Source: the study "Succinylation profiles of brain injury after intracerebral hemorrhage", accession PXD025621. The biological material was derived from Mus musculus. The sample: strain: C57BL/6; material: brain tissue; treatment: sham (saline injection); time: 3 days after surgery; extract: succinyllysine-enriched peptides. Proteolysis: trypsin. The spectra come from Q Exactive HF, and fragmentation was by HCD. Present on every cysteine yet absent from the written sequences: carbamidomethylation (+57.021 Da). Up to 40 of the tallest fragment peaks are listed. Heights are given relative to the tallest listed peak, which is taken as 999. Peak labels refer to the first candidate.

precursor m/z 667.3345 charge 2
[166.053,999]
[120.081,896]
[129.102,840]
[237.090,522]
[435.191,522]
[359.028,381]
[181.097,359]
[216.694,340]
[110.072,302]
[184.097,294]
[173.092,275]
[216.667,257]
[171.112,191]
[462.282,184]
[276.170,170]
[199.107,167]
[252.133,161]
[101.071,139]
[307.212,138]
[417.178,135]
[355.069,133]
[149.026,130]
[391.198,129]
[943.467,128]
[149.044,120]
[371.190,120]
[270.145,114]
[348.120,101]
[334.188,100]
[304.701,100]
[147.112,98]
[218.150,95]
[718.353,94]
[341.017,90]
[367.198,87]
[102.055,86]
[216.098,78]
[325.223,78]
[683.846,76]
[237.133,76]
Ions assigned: 147.112 y1 +K; 218.150 y2 +A; 943.467 y8; 276.170 b2 +FK; 391.198 b3 +D; 129.102 y1-H2O; 102.055 E immonium; 120.081 F immonium
Top candidate: FKDPVK[+100.0160]DGEAK (good, 90%)
Precursor error: -1.3 ppm | Matched intensity: 26% | Cleavages seen: 4 of 10 | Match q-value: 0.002 | Neutral mass: 1332.654 Da